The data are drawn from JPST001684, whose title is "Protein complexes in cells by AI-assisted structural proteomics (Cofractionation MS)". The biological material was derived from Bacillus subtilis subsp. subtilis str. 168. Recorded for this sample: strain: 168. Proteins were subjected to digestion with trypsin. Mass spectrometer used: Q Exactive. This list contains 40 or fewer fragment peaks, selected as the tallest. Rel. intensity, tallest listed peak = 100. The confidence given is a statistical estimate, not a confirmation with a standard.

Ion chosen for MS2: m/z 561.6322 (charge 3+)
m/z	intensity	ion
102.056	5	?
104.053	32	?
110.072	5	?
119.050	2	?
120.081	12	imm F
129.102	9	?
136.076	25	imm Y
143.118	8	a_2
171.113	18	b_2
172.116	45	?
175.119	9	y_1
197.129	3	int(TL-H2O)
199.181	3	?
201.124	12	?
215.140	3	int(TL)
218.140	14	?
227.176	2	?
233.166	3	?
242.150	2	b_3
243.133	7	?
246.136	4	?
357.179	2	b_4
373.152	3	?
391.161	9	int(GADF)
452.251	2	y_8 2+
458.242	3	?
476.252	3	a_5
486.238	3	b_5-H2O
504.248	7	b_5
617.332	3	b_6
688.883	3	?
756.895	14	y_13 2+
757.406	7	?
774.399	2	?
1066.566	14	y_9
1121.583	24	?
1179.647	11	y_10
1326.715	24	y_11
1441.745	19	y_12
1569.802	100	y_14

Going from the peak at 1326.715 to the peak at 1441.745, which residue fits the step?
The difference is 115.030, which corresponds to aspartate (D), residue mass 115.027.

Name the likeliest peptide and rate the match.
#1 IGADFLYSVGTLRDR, 0.99

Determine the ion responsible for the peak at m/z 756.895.
m/z 756.895 = y_13 2+; the last 13 residues (ADFLYSVGTLRDR), charge 2+.

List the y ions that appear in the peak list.
y1, y8, y9, y10, y11, y12, y13 and y14.

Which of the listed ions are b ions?
b2, b3, b4, b5 and b6.

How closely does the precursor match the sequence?
m/z (calc) = 561.6335; error = -2.4 ppm.